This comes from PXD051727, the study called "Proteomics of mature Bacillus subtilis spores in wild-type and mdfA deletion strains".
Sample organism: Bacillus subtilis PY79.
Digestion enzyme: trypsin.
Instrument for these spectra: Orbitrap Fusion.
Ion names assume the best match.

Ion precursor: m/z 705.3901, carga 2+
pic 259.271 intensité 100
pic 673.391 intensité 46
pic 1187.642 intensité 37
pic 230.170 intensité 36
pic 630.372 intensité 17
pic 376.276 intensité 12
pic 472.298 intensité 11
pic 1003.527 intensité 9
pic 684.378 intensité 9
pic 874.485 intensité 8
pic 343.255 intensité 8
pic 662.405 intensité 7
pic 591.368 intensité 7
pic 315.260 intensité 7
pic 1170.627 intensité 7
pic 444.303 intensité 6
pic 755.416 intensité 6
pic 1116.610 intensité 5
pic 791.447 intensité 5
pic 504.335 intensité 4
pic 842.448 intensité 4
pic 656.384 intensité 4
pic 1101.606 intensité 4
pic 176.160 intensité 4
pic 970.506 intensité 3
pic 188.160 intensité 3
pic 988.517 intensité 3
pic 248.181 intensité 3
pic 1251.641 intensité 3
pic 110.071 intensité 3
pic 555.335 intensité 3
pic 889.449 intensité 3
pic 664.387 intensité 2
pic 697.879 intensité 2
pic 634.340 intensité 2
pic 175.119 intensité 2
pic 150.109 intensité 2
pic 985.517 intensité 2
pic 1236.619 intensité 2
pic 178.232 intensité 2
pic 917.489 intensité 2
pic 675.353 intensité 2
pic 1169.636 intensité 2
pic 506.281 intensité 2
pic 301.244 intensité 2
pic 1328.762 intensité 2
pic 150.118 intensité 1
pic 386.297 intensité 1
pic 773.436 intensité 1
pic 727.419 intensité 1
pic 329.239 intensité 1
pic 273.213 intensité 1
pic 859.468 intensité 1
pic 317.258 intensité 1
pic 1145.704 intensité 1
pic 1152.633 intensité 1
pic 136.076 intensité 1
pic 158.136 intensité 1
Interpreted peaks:
y1	376.276
y2	504.335
y3	591.368
y4	662.405
y5	791.447
b1	343.255
b2	472.298
y5-H2O	773.436
y6-CH4SO	874.485
y7-CH4SO	1003.527
b3-CH4SO	555.335
b4-CH4SO	684.378
b5-CH4SO	755.416
b6-CH4SO	842.448
b7-CH4SO	970.506
a1	315.260
a2	444.303
p-CH4SO++	673.391
tag ion	230.170
Possible identities:
* [TMT6plex]-LEM[Oxidation]EASQK[TMT6plex] | 0.99
PTMs: a TMT 6/10/11-plex tag on the N-terminus, oxidation on M3 and a TMT 6/10/11-plex tag on K8 | Elemental formula: C54[13C]8H106N12[15N]2O20S | Theoretical neutral mass: 1408.7638 Da | Mass error: +1.3 ppm | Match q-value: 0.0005 | Protein: Protein GrpE (grpE, P15874) | Observed mass: 1408.766 Da